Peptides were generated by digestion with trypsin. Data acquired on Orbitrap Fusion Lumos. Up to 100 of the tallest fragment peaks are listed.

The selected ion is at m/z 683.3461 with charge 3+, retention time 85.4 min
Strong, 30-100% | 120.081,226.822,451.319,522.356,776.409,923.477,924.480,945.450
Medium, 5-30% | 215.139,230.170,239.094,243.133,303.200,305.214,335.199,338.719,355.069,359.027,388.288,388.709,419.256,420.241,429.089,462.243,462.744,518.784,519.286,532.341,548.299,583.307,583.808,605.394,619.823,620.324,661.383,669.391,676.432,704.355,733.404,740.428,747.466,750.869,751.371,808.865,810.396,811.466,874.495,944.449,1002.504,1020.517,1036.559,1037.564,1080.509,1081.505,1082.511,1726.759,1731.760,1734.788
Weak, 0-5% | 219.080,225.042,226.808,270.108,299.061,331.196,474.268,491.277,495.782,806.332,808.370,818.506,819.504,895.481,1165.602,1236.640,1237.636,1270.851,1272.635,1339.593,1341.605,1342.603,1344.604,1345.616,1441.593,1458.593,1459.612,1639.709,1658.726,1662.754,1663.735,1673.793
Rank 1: [TMTpro]-AGDFDSLFEASMK[TMTpro] + a sodium ion in place of a proton (+21.982 Da) (site open) (prob. 0.55) or [TMTpro]-AGDFDLSFEASMK[TMTpro] + a sodium ion in place of a proton (+21.982 Da) (site open) (prob. 0.35)
The peaks leave doubt about the order of one residue pair.
Observed mass: 2047.016 Da
Interpreted peaks for the first candidate: y1 = 451.319 | y3 = 669.391 | y3^2+ = 335.199 | y4 = 740.428 | y8^2+ = 619.823 | y10^2+ = 750.869 | b3 = 548.299 | b5 = 810.396 | y6-H2O = 1020.517 | immonium F = 120.081 | intact tag = 305.214 | y8^2+ 13C = 620.324 | y10^2+ 13C = 751.371